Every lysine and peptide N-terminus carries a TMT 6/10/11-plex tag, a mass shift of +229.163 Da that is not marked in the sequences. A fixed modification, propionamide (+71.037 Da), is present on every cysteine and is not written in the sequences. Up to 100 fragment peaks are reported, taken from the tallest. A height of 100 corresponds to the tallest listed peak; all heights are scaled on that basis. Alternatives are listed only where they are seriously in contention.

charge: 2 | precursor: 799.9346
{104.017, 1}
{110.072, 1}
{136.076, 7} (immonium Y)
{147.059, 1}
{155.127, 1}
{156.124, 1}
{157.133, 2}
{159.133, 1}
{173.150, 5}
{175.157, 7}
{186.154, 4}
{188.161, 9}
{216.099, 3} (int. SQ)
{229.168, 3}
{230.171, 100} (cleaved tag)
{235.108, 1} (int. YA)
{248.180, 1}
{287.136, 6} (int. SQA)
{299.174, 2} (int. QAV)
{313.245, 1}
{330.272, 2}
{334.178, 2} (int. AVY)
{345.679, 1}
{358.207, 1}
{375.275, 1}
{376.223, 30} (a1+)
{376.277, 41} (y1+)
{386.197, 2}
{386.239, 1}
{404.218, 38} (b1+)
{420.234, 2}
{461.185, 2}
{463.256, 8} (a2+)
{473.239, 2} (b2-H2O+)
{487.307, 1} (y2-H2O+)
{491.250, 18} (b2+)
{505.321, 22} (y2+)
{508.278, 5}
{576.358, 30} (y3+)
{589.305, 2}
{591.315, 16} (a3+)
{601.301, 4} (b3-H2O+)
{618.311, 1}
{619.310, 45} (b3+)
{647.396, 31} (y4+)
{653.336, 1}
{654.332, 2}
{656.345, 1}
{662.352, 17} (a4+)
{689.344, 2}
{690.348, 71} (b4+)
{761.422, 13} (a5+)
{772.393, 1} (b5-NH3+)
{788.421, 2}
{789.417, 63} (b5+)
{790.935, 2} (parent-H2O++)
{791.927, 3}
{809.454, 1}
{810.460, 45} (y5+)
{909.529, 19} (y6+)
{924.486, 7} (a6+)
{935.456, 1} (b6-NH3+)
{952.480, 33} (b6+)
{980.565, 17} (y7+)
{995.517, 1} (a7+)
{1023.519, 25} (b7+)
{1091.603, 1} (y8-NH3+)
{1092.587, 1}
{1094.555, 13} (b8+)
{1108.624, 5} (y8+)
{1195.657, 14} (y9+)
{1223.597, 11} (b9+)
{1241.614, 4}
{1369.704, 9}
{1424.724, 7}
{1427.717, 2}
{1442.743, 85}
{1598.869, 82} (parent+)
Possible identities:
  CSQAVYAAEK | confident
Modified residues: only the fixed ones | Error: +0.4 ppm | Share of listed intensity explained: 82% | Cleavages seen: 9 of 9 | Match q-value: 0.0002 | Protein match: Cysteine and glycine-rich protein 1 (Csrp1, P97315) | Location: 122-131 | Taxon: Mus musculus | Precursor neutral mass: 1597.855 Da | Order not fixed by the main ion series: none

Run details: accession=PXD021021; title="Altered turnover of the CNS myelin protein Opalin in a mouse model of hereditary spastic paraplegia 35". Source species: Mus musculus. Protein cleavage by trypsin. Which instrument? LTQ Orbitrap Velos. Fragment m/z values are singly charged equivalents where a charge could be assigned, and as recorded otherwise.